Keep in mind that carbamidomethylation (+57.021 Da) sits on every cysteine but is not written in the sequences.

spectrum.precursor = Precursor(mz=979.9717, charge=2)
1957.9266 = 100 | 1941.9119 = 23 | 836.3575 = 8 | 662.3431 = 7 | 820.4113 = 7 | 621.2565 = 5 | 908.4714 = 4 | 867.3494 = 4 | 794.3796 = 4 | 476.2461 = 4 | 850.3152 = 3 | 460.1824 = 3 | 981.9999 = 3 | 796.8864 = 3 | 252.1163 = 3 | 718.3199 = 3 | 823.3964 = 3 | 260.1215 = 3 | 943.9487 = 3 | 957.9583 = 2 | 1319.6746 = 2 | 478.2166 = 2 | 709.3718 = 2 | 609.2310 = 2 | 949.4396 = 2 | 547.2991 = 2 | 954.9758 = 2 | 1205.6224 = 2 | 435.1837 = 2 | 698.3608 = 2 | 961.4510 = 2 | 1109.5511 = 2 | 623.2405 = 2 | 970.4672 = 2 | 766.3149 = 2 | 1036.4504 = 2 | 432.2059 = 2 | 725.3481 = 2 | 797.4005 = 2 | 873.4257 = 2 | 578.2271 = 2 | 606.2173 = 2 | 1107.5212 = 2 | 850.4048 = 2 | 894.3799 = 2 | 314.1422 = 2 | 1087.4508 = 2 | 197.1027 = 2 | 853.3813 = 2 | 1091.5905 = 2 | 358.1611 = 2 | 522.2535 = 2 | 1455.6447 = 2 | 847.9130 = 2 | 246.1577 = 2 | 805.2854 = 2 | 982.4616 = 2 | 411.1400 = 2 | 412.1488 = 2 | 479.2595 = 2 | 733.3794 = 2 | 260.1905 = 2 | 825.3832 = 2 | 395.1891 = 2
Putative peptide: QNAYYNVQSASASVTEAR
Conf.: 0.90
PTMs: none | Share of listed intensity explained: 19% | Measured neutral mass: 1957.929 Da
Assignments: y2+ (246.1577), b3+ (314.1422), b4-NH3+ (460.1824), y4+ (476.2461), b5-NH3+ (623.2405), y6+ (662.3431), y7+ (733.3794), y8+ (820.4113), y15++ (823.3964), a7+ (825.3832), b7-NH3+ (836.3575), y16-NH3++ (850.4048), b7+ (853.3813), y9-H2O+ (873.4257), y10-NH3+ (961.4510), y12+ (1205.6224), y13+ (1319.6746)

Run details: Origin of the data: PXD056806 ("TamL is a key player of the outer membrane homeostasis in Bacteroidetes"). This sample is of Flavobacterium johnsoniae origin. The protein sample was treated with trypsin for digestion. Mass spectrometer: timsTOF Pro.